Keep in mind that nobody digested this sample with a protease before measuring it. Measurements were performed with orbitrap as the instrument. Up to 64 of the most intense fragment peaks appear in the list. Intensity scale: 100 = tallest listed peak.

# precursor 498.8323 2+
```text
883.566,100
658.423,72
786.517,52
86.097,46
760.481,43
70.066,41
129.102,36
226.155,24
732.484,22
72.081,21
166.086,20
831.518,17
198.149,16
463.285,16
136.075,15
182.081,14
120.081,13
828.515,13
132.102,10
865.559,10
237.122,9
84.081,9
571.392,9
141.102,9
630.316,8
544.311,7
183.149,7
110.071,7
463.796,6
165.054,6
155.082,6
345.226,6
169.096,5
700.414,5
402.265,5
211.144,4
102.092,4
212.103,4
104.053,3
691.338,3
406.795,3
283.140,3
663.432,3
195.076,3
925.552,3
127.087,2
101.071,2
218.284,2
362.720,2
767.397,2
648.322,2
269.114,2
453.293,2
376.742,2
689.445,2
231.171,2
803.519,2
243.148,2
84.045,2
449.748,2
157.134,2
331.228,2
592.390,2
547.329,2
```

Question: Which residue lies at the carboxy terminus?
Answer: Leucine or isoleucine (L/I).

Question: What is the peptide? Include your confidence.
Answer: {"IPKSAIRVI": "almost certain"}

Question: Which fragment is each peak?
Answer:
ion	m/z
Imm-P	70.066
Imm-V	72.081
Imm-K-17	84.081
Imm-L/I	86.097
y1	132.102
a2	183.149
b2	211.144
int(PK)	226.155
y2	231.171
y5	571.392
y6	658.423
y7	786.517
b8	865.559
y8	883.566
Probable second peptide in the scan: APKRPPLAF/2 at m/z 498.80, with y1 166.086, b2 169.096, y2 237.122, b4 453.293, y5 544.311, y6 700.414, b7 760.481, b8 831.518